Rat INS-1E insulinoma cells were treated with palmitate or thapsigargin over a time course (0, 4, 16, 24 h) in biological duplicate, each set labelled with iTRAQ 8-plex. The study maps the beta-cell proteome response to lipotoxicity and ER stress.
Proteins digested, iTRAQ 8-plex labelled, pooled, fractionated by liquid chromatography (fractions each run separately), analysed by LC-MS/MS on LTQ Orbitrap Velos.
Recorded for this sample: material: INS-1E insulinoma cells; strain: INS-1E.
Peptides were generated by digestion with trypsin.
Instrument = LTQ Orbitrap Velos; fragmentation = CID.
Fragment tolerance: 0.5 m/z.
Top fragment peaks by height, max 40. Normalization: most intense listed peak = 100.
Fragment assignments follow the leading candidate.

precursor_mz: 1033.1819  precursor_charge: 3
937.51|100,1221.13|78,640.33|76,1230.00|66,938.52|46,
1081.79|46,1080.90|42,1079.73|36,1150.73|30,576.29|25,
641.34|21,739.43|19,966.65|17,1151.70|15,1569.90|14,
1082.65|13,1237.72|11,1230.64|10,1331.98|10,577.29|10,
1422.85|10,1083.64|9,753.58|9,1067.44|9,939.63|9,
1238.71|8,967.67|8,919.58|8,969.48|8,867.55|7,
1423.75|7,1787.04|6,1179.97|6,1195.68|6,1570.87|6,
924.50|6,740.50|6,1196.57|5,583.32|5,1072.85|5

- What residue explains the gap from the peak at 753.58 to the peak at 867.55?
  The step is 113.97; asparagine (N) has residue mass 114.04 and matches it.

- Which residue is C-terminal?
  R, that is, arginine.

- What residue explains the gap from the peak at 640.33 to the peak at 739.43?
  The gap is 99.10, which matches valine (V), residue mass 99.07.

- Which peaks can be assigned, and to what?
  583.32 y4, 640.33 y5, 641.34 y5+i, 739.43 y6, 740.50 y6+i, 753.58 b4, 867.55 b5, 919.58 y8-18, 937.51 y8, 938.52 y8+i, 966.65 b6, 967.67 b6+i, 1079.73 b7, 1080.90 b17^2, 1150.73 b8, 1151.70 b8+i, 1179.97 b19^2, 1230.00 b20^2, 1237.72 b9, 1238.71 b9+i, 1331.98 b22^2, 1422.85 b11, 1423.75 b11+i, 1569.90 b12, 1570.87 b12+i

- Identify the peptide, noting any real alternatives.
  [iTRAQ8plex]-TTFVNVIASGQFSEDM[Oxidation]IPTVGFNM[Oxidation]R (secure)

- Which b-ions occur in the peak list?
  b4, b5, b6, b7, b8, b9, b11, b12, b17, b19, b20 and b22.

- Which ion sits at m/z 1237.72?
  m/z 1237.72 represents b9, namely the first 9 residues (TTFVNVIAS), charge 1+.

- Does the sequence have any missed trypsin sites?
  None were missed.

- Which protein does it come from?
  ADP-ribosylation factor-like protein 8B (Arl8b, Q66HA6, Rattus norvegicus), residues 34 to 58 (other genes whose proteins hold it: 1).